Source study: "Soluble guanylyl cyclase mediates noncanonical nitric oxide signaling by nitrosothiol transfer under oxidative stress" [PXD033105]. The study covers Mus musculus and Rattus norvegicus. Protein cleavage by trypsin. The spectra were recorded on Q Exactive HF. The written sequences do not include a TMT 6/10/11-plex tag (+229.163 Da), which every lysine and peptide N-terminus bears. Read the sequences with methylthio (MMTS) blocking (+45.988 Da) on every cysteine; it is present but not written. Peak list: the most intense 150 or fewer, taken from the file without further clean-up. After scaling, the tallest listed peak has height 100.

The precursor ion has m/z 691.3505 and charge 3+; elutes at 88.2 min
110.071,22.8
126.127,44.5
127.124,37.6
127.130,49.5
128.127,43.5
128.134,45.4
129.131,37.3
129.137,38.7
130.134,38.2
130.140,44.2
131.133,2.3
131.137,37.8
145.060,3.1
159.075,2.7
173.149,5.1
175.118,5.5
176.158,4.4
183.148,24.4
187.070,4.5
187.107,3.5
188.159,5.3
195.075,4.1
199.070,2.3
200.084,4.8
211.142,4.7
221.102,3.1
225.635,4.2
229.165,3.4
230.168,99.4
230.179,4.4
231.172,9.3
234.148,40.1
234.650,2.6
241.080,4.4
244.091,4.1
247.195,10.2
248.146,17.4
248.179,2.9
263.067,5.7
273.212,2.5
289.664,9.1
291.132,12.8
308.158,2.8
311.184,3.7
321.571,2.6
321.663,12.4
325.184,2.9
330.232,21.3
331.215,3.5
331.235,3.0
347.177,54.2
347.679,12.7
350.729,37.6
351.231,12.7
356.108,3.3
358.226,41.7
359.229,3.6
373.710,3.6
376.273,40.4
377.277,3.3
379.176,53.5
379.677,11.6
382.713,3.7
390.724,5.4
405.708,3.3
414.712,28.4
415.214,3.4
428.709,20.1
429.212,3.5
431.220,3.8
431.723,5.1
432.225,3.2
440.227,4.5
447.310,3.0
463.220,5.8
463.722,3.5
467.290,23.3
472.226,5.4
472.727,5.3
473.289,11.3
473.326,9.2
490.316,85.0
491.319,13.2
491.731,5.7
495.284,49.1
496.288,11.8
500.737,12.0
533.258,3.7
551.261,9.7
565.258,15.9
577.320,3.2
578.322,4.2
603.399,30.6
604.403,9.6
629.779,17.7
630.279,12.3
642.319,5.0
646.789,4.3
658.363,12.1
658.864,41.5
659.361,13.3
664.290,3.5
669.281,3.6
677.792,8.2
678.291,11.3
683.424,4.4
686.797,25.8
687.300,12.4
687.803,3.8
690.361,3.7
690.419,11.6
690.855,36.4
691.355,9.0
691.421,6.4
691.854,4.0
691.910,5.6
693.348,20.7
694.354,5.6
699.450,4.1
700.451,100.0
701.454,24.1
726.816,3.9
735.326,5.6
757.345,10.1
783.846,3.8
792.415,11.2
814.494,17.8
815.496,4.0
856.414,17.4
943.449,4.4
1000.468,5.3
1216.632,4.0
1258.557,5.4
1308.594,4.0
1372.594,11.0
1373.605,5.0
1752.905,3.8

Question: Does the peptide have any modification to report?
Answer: Modified: yes (oxidation on M3).

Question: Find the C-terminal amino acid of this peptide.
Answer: The residue is lysine (K).

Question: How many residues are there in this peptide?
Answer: Number of residues: 14.

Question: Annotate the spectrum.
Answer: 376.273 -> y1, 490.316 -> y2, 603.399 -> y3, 700.451 -> y4, 350.729 -> y4(2+), 814.494 -> y5, 1216.632 -> y9, 358.226 -> b1, 495.284 -> b2, 248.146 -> b2(2+), 642.319 -> b3, 321.663 -> b3(2+), 757.345 -> b4, 379.176 -> b4(2+), 856.414 -> b5, 428.709 -> b5(2+), 943.449 -> b6, 472.226 -> b6(2+), 1000.468 -> b7, 500.737 -> b7(2+), 565.258 -> b8(2+), 1258.557 -> b9, 629.779 -> b9(2+), 1372.594 -> b10, 686.797 -> b10(2+), 735.326 -> b11(2+), 473.289 -> y2-NH3, 683.424 -> y4-NH3, 578.322 -> b3-CH4SO, 693.348 -> b4-CH4SO, 792.415 -> b5-CH4SO, 463.220 -> b6-H2O(2+), 491.731 -> b7-H2O(2+), 1308.594 -> b10-CH4SO, 677.792 -> b10-H2O(2+), 678.291 -> b10-NH3(2+), 726.816 -> b11-NH3(2+), 330.232 -> a1, 467.290 -> a2, 145.060 -> int(SG), 159.075 -> int(GE-CO), 183.148 -> int(PL-CO), 187.070 -> int(GE), 187.107 -> int(VS), 211.142 -> int(PL), 244.091 -> int(EN), 263.067 -> int(M(+15.99)D), 325.184 -> int(NPL), 110.071 -> Imm-H, 230.168 -> intact tag, 126.127 -> reporter, 127.124 -> reporter, 127.130 -> reporter, 128.127 -> reporter, 128.134 -> reporter, 129.131 -> reporter, 129.137 -> reporter, 130.134 -> reporter, 130.140 -> reporter, 131.133 -> reporter, 131.137 -> reporter, 231.172 -> intact tag+i, 331.235 -> a1+i, 351.231 -> y4(2+)+i, 359.229 -> b1+i, 377.277 -> y1+i, 379.677 -> b4(2+)+i, 429.212 -> b5(2+)+i, 463.722 -> b6-H2O(2+)+i, 472.727 -> b6(2+)+i, 491.319 -> y2+i, 496.288 -> b2+i, 604.403 -> y3+i, 630.279 -> b9(2+)+i, 687.300 -> b10(2+)+i, 687.803 -> b10(2+)+2i, 694.354 -> b4-CH4SO+i, 701.454 -> y4+i, 815.496 -> y5+i, 1373.605 -> b10+i

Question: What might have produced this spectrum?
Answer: QHM(+15.99)DVSGEENPLNK 0.99

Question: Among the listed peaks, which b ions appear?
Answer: b1, b2, b3, b4, b5, b6, b7, b8, b9, b10 and b11.